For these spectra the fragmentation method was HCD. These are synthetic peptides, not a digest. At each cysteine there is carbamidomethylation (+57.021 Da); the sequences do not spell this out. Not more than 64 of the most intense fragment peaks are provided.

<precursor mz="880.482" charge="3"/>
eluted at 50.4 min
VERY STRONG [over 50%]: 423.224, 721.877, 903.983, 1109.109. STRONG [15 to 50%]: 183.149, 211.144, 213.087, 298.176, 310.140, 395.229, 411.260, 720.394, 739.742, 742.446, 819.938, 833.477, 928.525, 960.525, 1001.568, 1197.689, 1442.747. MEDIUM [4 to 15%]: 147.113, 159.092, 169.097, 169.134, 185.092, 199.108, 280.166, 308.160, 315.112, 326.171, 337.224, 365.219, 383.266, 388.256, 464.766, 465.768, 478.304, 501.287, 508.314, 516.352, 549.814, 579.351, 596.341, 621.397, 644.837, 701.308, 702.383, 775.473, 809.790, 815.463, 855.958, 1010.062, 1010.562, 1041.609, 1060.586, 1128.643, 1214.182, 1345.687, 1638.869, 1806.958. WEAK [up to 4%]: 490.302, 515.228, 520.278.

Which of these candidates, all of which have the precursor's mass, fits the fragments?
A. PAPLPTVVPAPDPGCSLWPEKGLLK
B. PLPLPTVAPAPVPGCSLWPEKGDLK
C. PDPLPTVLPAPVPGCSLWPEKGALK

C, which is PDPLPTVLPAPVPGCSLWPEKGALK. b and y ions with a match: 3 for A, 2 for B and 29 for C.

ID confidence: near certain, 99%
Peak annotations:
y21 2+ 1109.109
y17 2+ 903.983
y13 2+ 721.877
b4 423.224
y7 742.446
y13 1442.747
b3 310.140
y18 2+ 960.525
b8 833.477
a4 395.229
b2 213.087
b10 1001.568
b12 1197.689
int(LPTV) 411.260
y15 2+ 819.938
b7 720.394
int(PTV) 298.176
y8 928.525
int(PL-CO) 183.149
int(PL) 211.144
int(PLPTVL) 621.397
int(PAPV) 365.219
y17 1806.958
int(PTV-H2O) 280.166
int(PLPTV) 508.314
y23 3+ 809.790
int(PTVLPA) 579.351
b7-H2O 702.383
y19 2+ M+1 1010.562
y15 1638.869
int(PGCSLW) 701.308
y5 516.352
int(DPL) 326.171
y4 388.256
y10 1128.643
int(PEKGAL) 596.341
y20 2+ 1060.586
imm. W 159.092
int(PGC) 315.112
y23 2+ 1214.182
y19 2+ 1010.062
a2 185.092
y9 1041.609
b8-H2O 815.463
y12 1345.687
int(PA) 169.097
y8 2+ 464.766
y1 147.113
int(PT) 199.108
y11 2+ 644.837
int(PGCSL) 515.228
b5 520.278